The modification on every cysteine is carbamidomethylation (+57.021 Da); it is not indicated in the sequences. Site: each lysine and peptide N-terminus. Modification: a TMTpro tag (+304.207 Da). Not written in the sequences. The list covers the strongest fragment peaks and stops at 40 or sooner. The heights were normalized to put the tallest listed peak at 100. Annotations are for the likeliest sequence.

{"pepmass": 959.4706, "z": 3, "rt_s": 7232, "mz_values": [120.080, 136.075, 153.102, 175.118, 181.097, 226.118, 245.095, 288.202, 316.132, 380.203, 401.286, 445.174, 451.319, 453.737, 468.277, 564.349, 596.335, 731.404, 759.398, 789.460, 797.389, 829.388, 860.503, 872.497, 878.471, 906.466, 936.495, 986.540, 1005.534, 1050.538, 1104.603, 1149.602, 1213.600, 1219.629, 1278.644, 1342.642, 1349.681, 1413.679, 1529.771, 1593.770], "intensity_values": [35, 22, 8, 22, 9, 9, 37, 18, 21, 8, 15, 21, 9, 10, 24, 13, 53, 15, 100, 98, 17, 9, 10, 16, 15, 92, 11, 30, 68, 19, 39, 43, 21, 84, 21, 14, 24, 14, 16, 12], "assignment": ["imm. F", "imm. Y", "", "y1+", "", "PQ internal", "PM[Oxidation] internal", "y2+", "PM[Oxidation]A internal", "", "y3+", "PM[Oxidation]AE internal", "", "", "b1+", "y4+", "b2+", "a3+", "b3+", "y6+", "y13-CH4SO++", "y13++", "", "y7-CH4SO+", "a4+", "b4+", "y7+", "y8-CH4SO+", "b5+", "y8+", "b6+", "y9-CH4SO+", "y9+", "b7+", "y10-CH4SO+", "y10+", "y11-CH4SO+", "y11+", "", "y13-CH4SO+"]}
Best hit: YQYFVVDPM[Oxidation]AEYNM[Oxidation]PQYILR (confidence 99%)
Chemical formula: C127[13C]7H195N27[15N]2O37S2; Precursor error: +0.5 ppm; Matched intensity: 94%; Bond coverage: 17 of 19; Measured neutral mass: 2875.390 Da; Order not fixed by the main ion series: P8-M9, P15-Q16

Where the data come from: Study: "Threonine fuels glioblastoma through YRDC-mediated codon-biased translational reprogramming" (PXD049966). The biological material was derived from Homo sapiens. Peptides were generated by digestion with trypsin. For these measurements the instrument was Orbitrap Fusion Lumos and fragmentation was done by HCD.